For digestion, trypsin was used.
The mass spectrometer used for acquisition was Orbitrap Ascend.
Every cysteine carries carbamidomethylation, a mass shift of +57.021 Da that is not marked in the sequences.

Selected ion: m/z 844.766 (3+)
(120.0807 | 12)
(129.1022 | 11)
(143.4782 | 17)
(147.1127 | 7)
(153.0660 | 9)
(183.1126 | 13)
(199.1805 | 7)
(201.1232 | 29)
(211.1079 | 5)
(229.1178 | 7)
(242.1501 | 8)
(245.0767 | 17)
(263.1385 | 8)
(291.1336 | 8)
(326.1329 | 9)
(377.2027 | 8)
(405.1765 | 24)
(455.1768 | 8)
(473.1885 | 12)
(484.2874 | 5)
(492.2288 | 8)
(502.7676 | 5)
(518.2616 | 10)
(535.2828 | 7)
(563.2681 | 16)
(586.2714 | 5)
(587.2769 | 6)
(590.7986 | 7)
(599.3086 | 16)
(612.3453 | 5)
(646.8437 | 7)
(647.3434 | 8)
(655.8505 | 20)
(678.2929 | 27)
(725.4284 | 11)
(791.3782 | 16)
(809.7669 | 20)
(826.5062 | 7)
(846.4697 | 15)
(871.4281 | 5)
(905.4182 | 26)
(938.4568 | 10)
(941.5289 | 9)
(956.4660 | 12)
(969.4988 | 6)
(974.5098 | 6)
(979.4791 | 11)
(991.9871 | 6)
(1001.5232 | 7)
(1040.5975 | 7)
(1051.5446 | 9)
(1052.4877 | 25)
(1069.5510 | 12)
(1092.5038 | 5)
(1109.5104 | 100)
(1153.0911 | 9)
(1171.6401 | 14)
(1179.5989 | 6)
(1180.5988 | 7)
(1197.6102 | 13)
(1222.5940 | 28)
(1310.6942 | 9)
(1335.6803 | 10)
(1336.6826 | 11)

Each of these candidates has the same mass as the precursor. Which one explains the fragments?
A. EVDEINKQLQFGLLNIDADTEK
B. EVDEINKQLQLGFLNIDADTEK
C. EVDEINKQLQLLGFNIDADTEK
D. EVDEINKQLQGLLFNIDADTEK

Candidate C: EVDEINKQLQLLGFNIDADTEK.

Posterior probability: 99%
Annotation:
y1: 147.1127
y3: 377.2027
y4: 492.2288
y5: 563.2681
y6: 678.2929
y7: 791.3782
y8: 905.4182
y9: 1052.4877
y10: 1109.5104
y11: 1222.5940
y12: 1335.6803
b2: 229.1178
b4: 473.1885
b5: 586.2714
b8: 956.4660
b9: 1069.5510
b9++: 535.2828
b10: 1197.6102
b10++: 599.3086
b11: 1310.6942
b11++: 655.8505
y1-H2O: 129.1022
b2-H2O: 211.1079
b3-H2O: 326.1329
b4-H2O: 455.1768
b8-H2O: 938.4568
b9-H2O: 1051.5446
b10-H2O: 1179.5989
b10-NH3++: 590.7986
b11-H2O++: 646.8437
b11-NH3++: 647.3434
a2: 201.1232
int(QL): 242.1501
int(DE): 245.0767
int(INKQ): 484.2874
immonium F: 120.0807
b10-H2O iso1: 1180.5988
y12 iso1: 1336.6826